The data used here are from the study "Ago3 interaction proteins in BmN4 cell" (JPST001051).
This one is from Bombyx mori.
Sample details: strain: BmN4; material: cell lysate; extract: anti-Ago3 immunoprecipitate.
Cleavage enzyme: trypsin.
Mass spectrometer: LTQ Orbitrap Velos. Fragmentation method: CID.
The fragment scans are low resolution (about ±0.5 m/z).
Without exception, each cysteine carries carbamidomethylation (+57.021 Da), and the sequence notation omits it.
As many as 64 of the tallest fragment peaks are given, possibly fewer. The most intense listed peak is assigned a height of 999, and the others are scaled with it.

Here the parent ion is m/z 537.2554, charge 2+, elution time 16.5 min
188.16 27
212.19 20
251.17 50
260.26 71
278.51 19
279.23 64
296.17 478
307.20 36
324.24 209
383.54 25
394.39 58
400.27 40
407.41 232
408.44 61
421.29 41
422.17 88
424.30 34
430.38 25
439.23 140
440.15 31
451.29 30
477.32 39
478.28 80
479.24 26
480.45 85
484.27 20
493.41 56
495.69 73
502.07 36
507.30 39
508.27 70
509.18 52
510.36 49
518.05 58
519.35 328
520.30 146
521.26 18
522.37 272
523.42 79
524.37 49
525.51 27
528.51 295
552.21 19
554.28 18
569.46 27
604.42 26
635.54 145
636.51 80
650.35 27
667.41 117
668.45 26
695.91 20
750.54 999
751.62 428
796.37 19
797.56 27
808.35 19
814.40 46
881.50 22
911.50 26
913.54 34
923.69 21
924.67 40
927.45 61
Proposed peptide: CYDIDFLK (99%)
Modified residues: only the fixed ones | Formula: C49H72N10O15S | Monoisotopic mass: 1072.4899 Da | Intensity explained: 65% | Bonds covered: 7 of 7 | Neutral mass: 1072.496 Da | Order not shown by the fragments: none
Labelled peaks: y2 (260.26); a2 (296.17); b2 (324.24); y3 (407.41); y3 13C (408.44); b3-H2O (421.29); b3 (439.23); b3 13C (440.15); y4 (522.37); y4 13C (523.42); precursor-H2O 2+ (528.51); y5 (635.54); y5 13C (636.51); b5 (667.41); b5 13C (668.45); y6 (750.54); y6 13C (751.62); b6 (814.40); y7 (913.54); b7 (927.45)